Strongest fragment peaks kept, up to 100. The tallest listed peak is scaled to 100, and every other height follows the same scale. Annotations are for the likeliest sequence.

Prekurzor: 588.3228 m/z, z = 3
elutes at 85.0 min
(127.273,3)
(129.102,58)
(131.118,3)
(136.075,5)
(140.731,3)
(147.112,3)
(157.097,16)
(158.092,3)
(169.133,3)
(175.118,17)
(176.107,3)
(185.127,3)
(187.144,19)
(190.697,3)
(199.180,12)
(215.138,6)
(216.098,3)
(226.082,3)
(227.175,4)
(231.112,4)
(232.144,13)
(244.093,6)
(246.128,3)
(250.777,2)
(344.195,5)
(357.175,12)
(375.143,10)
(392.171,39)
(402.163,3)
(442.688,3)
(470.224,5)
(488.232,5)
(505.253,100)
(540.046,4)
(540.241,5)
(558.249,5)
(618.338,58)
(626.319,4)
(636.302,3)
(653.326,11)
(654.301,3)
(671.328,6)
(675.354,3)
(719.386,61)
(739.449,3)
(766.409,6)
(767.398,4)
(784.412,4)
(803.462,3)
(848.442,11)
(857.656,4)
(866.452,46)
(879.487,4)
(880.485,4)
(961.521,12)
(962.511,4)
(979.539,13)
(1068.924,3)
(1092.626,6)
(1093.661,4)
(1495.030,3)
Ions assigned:
a(2): 129.102
b(2): 157.097
y(1)-NH3: 158.092
y(1): 175.118
internal TI-CO: 187.144
internal LL-CO: 199.180
internal TI: 215.138
internal TN: 216.098
internal NE-H2O: 226.082
internal LL: 227.175
internal NE: 244.093
internal NEL: 357.175
y(3)-NH3: 375.143
y(3): 392.171
internal GTNE: 402.163
y(4)-NH3: 488.232
y(4): 505.253
b(6)-H2O: 540.241
b(6): 558.249
y(5): 618.338
b(7)-H2O: 653.326
b(7)-NH3: 654.301
b(7): 671.328
y(6): 719.386
b(8)-H2O: 766.409
b(8)-NH3: 767.398
b(8): 784.412
y(7)-H2O: 848.442
y(7): 866.452
b(9)-H2O: 879.487
b(9)-NH3: 880.485
y(8)-H2O: 961.521
y(8)-NH3: 962.511
y(8): 979.539
y(9): 1092.626
Candidate sequences:
  GVGTNELLLFTILC(cam)GR (confidence 0.99)
Molecular formula: C78H131N21O23S
Calculated monoisotopic mass: 1761.9447 Da
Precursor mass error: +1.0 ppm
Backbone bonds with an ion: 10 of 15
Neutral mass: 1761.947 Da

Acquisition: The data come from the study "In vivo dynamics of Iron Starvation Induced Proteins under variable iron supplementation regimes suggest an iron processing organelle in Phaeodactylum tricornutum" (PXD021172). This one is from Phaeodactylum tricornutum. The sample: material: cells. The enzyme used for digestion was trypsin. These spectra were measured on Q Exactive Plus.